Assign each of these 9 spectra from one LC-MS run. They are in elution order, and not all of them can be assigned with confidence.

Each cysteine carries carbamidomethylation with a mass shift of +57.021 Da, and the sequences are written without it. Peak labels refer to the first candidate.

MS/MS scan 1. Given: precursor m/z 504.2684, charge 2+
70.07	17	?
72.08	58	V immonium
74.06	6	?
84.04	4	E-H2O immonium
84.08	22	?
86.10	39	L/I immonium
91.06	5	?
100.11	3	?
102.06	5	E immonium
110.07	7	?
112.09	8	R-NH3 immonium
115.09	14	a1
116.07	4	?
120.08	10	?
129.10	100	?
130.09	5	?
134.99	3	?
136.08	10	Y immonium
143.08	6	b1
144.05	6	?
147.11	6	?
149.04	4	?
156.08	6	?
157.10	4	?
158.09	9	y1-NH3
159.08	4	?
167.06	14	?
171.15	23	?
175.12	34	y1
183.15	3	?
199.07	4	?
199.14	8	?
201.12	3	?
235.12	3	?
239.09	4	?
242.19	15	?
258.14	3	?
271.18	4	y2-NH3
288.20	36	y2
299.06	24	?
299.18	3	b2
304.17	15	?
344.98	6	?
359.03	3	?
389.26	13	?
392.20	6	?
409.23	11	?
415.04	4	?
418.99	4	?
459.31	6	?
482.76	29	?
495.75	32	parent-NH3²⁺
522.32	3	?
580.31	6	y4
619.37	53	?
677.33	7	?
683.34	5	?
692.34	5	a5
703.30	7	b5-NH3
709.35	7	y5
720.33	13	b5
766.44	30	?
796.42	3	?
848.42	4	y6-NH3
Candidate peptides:
- [+43.0058]-VREYELR	0.85
- none of these	0.15

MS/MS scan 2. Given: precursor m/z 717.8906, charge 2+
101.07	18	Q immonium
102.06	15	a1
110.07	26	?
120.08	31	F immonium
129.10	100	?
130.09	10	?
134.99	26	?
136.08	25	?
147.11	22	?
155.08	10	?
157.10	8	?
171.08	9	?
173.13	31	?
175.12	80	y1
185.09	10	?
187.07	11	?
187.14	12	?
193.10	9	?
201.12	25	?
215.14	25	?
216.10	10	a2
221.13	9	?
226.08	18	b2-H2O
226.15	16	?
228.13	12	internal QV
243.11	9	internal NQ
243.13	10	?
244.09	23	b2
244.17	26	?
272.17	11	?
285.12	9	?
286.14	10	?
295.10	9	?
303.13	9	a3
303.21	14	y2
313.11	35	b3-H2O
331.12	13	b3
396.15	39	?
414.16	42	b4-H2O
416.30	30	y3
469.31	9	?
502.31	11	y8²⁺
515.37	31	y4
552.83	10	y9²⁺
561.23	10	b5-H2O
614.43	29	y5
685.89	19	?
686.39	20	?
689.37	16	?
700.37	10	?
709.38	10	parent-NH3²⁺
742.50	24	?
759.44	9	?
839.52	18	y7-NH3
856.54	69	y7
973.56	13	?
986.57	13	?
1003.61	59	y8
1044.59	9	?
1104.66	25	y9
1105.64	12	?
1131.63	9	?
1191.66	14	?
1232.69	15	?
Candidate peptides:
- [+27.9949]-TNSTFNQVVLKR	0.90

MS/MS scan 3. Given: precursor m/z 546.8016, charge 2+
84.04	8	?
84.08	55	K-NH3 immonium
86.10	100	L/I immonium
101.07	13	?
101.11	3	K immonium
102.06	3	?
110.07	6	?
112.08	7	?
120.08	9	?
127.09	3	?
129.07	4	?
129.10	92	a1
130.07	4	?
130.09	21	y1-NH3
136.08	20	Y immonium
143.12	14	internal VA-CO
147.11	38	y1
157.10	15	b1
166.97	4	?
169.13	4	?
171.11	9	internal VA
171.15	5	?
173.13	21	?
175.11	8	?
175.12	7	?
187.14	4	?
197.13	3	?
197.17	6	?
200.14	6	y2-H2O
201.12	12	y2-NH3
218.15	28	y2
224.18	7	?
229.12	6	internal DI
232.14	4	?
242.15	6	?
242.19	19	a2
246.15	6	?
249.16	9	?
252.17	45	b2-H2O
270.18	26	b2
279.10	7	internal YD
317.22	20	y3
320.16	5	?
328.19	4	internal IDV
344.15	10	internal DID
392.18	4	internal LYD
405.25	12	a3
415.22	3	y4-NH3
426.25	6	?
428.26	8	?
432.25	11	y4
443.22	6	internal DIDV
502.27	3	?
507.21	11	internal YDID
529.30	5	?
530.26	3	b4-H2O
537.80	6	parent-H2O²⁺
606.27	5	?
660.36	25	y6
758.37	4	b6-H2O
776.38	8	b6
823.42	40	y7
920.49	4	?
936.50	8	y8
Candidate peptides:
- [+27.9949]-KLYDIDVAK	0.90

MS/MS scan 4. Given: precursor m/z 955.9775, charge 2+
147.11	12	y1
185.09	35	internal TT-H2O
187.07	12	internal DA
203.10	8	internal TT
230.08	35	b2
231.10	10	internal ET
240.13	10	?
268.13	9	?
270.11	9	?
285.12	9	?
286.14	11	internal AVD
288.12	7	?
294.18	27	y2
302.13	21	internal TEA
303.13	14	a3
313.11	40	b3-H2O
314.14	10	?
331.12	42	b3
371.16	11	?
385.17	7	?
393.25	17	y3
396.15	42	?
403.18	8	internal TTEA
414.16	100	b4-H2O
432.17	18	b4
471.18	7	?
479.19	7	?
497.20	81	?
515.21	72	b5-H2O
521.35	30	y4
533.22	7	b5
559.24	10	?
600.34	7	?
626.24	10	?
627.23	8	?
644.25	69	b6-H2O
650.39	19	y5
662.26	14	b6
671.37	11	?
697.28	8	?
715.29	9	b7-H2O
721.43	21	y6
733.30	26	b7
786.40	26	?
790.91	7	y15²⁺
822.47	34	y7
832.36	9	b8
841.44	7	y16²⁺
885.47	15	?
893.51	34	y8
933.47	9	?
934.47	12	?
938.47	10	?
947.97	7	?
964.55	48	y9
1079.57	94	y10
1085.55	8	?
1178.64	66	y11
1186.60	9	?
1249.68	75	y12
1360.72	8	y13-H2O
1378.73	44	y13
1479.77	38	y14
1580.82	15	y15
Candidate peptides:
- [+43.0058]-GETTTEAVDAATAEKVFK	0.90

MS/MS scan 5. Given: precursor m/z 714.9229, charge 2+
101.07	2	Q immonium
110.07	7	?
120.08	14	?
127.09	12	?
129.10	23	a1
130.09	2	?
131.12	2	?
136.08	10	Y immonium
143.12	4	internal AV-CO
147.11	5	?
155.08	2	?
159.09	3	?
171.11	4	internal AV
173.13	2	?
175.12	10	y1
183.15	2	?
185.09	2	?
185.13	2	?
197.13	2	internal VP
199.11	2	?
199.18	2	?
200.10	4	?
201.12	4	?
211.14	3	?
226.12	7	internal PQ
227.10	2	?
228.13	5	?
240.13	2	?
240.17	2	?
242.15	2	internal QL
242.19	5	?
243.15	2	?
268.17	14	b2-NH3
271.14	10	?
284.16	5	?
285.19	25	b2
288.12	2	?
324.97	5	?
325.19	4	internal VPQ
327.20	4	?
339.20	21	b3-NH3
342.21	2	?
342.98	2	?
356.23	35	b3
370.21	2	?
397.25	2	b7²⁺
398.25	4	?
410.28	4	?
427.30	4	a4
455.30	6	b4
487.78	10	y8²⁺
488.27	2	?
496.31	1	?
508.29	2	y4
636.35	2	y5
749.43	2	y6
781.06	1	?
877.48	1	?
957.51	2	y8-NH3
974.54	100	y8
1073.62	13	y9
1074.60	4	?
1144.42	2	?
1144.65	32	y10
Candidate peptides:
- [+43.0058]-IKAVPQLQGYLR	0.45
- IK[+43.0058]AVPQLQGYLR	0.45
- none of these	0.10
These differ only in where the modification sits.

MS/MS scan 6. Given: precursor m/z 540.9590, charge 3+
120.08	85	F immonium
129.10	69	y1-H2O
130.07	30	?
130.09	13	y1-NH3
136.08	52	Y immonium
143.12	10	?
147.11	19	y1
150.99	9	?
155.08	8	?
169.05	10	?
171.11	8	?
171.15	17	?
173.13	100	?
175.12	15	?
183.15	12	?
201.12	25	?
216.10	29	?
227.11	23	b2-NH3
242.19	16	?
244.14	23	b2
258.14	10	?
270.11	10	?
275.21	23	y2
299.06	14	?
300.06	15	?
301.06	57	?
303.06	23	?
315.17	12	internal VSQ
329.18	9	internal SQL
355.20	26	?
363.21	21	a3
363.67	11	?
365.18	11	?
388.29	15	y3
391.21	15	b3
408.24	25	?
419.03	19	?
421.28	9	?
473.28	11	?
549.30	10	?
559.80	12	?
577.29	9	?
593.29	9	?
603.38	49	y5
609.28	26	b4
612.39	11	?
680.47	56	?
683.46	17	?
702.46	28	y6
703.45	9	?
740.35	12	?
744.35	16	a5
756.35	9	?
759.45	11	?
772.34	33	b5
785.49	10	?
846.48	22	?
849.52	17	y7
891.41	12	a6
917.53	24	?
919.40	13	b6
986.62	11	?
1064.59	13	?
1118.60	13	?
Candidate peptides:
- SRFW[+31.9898]YFVSQLKK	0.85
- none of these	0.15

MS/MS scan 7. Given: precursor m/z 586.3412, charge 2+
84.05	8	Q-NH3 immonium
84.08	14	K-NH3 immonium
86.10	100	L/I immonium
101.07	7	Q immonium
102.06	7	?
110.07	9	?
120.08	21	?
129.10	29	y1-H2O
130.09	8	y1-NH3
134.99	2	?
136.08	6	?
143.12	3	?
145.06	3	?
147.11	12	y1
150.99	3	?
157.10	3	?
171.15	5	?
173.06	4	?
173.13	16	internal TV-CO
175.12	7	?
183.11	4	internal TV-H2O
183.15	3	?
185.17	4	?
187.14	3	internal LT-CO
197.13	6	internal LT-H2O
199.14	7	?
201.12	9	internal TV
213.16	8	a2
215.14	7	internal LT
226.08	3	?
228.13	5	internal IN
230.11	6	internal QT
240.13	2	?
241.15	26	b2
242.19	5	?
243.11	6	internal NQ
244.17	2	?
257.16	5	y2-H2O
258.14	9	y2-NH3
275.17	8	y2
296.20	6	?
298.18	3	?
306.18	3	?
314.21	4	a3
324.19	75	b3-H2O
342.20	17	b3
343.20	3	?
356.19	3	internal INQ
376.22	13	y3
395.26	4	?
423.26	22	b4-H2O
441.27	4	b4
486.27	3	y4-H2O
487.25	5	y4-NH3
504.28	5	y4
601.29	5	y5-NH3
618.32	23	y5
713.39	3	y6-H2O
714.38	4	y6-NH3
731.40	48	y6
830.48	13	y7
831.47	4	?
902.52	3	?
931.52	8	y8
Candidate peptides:
- [+27.9949]-VLTVINQTQK	0.90

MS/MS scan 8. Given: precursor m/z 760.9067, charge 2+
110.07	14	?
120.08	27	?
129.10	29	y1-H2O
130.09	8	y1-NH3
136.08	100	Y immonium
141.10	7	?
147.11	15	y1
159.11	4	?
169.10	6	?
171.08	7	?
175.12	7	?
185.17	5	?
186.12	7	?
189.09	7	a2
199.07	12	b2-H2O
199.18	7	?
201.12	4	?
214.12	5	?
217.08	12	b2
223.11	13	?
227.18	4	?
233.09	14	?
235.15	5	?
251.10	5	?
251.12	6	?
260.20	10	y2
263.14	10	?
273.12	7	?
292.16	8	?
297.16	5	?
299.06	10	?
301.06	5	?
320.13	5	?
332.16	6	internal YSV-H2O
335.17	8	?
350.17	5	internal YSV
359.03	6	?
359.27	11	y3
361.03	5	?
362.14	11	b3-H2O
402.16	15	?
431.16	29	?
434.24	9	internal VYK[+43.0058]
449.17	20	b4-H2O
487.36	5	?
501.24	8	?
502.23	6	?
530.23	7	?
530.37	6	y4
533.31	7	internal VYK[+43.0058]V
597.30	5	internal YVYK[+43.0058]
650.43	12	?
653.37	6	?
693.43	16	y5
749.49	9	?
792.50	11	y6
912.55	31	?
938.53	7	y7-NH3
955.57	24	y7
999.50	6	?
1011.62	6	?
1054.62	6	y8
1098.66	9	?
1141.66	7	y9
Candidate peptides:
- ESYSVYVYK[+43.0058]VLK	0.85
- none of these	0.15

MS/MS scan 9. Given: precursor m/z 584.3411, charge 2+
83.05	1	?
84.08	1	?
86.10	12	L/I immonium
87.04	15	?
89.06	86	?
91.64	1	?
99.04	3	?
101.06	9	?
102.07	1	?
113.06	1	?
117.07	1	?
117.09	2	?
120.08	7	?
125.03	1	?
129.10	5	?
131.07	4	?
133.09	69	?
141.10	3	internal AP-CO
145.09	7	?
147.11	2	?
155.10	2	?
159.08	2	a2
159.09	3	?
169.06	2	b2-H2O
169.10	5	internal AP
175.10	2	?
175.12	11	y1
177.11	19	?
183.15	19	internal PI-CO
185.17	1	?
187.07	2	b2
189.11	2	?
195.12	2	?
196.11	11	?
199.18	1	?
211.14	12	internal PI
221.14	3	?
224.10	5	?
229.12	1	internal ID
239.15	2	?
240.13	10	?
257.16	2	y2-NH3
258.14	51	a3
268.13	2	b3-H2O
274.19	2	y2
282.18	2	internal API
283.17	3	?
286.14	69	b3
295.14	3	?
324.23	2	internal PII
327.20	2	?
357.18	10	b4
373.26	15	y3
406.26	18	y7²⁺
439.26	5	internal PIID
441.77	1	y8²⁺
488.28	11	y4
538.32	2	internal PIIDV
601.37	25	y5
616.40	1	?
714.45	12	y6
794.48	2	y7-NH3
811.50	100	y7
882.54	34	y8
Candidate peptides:
- [+27.9949]-TGVAPIIDVVR	0.85
- none of these	0.15

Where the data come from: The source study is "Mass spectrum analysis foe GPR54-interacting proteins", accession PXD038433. The sample was sourced from Mus musculus. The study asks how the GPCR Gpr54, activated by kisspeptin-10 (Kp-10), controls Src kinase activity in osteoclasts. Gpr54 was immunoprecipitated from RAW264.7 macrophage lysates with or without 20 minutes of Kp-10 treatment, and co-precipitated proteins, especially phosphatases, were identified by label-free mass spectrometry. Anti-Gpr54 co-IP from RAW264.7 whole-cell lysates; on-bead urea/DTT/iodoacetamide, trypsin digestion; nanoLC C18 (15 cm MagicC18) 100 min acetonitrile gradient; Q Exactive data-dependent top-10 MS/MS; Proteome Discoverer label-free search. Sample details: strain: RAW264.7; material: macrophage cell line whole-cell lysate; time: 20 minutes; extract: anti-Gpr54 immunoprecipitation, on-bead tryptic digest. Protein digestion was performed with trypsin. The mass spectrometer used was Q Exactive, with HCD as the fragmentation method.